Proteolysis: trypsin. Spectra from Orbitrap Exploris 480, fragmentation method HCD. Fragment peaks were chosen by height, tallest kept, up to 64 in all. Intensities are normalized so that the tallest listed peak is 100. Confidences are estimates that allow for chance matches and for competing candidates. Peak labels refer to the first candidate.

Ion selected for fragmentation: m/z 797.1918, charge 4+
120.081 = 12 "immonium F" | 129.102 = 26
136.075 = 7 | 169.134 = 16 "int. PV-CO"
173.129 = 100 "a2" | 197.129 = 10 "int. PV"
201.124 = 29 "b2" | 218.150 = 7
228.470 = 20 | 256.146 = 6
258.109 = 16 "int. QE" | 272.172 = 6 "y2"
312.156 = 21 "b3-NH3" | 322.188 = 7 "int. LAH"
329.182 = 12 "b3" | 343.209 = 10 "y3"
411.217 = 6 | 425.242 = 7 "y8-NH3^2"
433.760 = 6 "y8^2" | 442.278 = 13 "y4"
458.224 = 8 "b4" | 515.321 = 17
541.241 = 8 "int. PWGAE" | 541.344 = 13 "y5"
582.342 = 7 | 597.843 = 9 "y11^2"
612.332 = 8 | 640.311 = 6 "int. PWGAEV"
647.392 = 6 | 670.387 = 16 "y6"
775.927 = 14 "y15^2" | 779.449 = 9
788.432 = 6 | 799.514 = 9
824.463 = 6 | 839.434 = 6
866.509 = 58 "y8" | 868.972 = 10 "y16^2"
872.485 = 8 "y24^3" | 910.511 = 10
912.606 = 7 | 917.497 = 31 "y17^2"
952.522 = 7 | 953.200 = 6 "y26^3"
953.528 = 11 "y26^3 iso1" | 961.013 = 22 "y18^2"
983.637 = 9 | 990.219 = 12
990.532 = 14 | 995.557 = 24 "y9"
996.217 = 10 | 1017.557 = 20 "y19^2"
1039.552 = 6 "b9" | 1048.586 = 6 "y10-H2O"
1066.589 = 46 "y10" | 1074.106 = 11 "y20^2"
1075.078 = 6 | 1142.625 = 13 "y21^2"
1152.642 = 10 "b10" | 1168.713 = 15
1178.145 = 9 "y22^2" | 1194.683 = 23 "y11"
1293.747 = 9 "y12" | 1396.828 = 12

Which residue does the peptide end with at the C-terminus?
It is arginine (R).

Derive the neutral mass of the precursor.
The m/z less the proton mass (1.00728), all multiplied by 4, is 3184.738 Da.

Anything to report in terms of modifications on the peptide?
No modification to report.

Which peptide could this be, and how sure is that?
SLQELFLAHILSPWGAEVKAEPVEVVAPR
Confidence: high, 99%

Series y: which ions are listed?
y2, y3, y4, y5, y6, y8, y9, y10, y11, y12, y15, y16, y17, y18, y19, y20, y21, y22, y24 and y26.

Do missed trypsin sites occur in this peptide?
After K19; 1 in total.